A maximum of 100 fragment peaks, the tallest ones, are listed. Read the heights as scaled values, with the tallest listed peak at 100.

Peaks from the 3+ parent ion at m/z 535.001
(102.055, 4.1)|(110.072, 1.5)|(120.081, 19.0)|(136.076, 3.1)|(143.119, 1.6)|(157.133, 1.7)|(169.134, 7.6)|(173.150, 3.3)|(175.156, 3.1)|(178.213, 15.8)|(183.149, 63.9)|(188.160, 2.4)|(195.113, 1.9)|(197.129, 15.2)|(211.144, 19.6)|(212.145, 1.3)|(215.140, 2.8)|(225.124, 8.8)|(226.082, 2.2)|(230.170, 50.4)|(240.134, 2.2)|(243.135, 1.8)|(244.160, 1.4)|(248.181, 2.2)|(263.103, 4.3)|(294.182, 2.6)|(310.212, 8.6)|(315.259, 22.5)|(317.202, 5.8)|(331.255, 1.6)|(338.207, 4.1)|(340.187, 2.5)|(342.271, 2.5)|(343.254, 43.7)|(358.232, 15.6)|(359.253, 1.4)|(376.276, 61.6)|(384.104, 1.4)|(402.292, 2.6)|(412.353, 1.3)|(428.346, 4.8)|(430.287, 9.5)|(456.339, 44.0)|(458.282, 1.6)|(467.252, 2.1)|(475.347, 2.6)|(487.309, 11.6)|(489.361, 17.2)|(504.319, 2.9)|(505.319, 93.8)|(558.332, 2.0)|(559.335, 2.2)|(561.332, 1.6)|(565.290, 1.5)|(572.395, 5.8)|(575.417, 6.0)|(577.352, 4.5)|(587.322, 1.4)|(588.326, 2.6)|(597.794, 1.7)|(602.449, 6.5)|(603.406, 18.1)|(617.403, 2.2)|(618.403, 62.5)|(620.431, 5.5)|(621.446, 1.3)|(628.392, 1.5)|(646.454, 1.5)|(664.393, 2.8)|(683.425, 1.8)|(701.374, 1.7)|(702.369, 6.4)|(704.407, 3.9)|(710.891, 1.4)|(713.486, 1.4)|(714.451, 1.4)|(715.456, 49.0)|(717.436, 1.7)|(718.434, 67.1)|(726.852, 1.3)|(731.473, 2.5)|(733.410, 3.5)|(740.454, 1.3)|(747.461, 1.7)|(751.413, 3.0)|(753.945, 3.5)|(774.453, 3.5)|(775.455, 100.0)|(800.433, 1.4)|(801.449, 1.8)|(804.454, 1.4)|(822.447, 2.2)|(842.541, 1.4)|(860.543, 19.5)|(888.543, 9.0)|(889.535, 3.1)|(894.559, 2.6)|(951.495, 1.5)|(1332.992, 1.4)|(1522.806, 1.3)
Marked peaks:
- b(5)+, 775.455
- y(2)+, 505.319
- b(4)+, 718.434
- internal IP-CO, 183.149
- y(3)+, 618.403
- y(1)+, 376.276
- intact tag, 230.170
- y(4)+, 715.456
- b(2)+, 456.339
- b(1)+, 343.254
- a(1)+, 315.259
- internal IP, 211.144
- a(6)+, 860.543
- imm(F), 120.081
- b(3)+, 603.406
- y(4)++, 358.232
- y(2)-H2O+, 487.309
- b(6)+, 888.543
- internal LE-H2O, 225.124
- a(3)+, 575.417
- a(2)+, 428.346
- internal FD, 263.103
- imm(E), 102.055
- internal LE-CO, 215.140
- internal PLE, 340.187
- internal LE, 243.135
- a(5)+, 747.461
- y(1)-NH3+, 359.253
- y(2)-H2O++, 244.160
Sequences that fit:
  [+229.1629]-ILFDGIPLEK[+229.1629] (near certain, 99%)
Mods: a TMT 6/10/11-plex tag on the N-terminus and a TMT 6/10/11-plex tag on K10; Formula: C71[13C]8H129N13[15N]2O19; Calculated mass: 1601.9798 Da; Share of listed intensity explained: 78%; Backbone bonds with an ion: 9 of 9; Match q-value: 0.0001

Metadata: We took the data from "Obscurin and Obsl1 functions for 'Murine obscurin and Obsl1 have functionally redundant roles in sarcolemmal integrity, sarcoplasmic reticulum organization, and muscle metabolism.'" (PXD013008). The sample analysed here came from Mus musculus. Conditions of this sample: run type: fraction series; material: soleus muscle. Enzymatic digestion was performed using trypsin. The measurements used LTQ Orbitrap Elite as the mass spectrometer and HCD for fragmentation.